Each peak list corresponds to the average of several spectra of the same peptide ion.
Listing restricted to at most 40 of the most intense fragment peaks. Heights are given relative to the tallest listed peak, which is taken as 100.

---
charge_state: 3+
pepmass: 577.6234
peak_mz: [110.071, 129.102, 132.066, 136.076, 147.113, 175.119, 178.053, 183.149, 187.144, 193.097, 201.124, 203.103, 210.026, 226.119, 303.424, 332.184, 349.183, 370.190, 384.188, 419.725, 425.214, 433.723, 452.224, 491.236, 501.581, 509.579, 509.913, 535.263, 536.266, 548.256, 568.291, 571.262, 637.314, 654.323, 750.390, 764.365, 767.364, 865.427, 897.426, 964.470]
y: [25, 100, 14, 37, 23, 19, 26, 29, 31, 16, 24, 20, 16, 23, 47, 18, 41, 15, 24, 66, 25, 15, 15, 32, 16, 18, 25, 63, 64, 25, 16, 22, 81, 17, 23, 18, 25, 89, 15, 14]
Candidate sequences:
- HDKLSDAVN[Deamidated]LTGGTSSK, 0.90
PTMs: deamidation on N9 | Share of listed intensity explained: 44% | Bonds covered: 6 of 16 | Species: Escherichia coli
Annotated peaks: 147.113 y1; 536.266 y6; 637.314 y7; 750.390 y8; 865.427 y9; 767.364 b7; 384.188 b7^2+; 433.723 b8^2+; 491.236 b9^2+; 129.102 y1-H2O; 203.103 y4-NH3^2+; 425.214 b8-NH3^2+; 110.071 imm. H

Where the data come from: The analysed material came from Escherichia coli. The fragments were produced by HCD.